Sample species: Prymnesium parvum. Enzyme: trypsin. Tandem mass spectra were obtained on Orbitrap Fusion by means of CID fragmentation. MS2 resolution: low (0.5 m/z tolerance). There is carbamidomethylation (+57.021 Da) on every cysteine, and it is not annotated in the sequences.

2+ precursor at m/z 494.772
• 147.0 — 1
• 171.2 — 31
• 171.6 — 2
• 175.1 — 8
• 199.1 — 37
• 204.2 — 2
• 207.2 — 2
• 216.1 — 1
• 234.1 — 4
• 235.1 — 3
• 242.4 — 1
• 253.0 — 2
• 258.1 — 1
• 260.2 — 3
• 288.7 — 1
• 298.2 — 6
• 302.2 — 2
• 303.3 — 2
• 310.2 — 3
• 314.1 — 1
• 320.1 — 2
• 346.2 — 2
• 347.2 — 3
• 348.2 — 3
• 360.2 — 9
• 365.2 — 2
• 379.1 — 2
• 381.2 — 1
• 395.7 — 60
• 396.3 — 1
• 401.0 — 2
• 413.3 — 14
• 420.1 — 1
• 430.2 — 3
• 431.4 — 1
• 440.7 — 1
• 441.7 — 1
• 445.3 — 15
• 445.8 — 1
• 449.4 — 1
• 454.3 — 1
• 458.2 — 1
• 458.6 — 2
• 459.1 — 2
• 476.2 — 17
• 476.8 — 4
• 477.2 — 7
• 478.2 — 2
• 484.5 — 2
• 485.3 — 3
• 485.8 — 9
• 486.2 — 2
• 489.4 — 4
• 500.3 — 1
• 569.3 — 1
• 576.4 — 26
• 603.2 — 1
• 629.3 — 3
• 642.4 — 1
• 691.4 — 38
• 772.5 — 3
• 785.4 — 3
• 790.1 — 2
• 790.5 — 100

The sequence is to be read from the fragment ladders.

Neutral precursor mass: 987.529 Da, from m/z 494.772 at charge 2+.

Here is the y series, read from the C-terminus and starting from water plus a proton (19.018):
y1 175.1: +156.1 = R
y3 360.2: +185.1 = perhaps A + N, or G + K/Q (order unknown)
y4 489.4: +129.2 = E
y5 576.4: +87.0 = S
y6 691.4: +115.0 = D
y7 790.5: +99.1 = V
Interval from the last y ion to the full peptide (MH+): 198.0 = perhaps P + T, or V + V (order unknown)

b-ion series, N-terminus onward, starting at 1.007 (a proton):
b2 199.1: +198.1 = perhaps P + T, or V + V (order unknown)
b3 298.2: +99.1 = V
b4 413.3: +115.1 = D
b6 629.3: +216.0 = perhaps D + T, or E + S (order unknown)
From the final b ion to the whole peptide (MH+ minus water): 341.2 = a gap, not read here

Combined: [gap 198.1]VDSE[gap 185.1]R. These steps give only the mass of each gap.

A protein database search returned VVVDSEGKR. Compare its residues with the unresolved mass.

- VV: calculated 198.137, observed 198.1
- GK: calculated 185.116, observed 185.1
Total: 987.535 Da calculated, 987.529 Da from the precursor.

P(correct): 99%
Peak identities: 171.2: a2; 175.1: y1; 199.1: b2; 298.2: b3; 360.2: y3; 395.7: y7(2+); 413.3: b4; 445.3: y8(2+); 485.8: parent-18(2+); 489.4: y4; 576.4: y5; 629.3: b6; 691.4: y6; 772.5: y7-18; 790.5: y7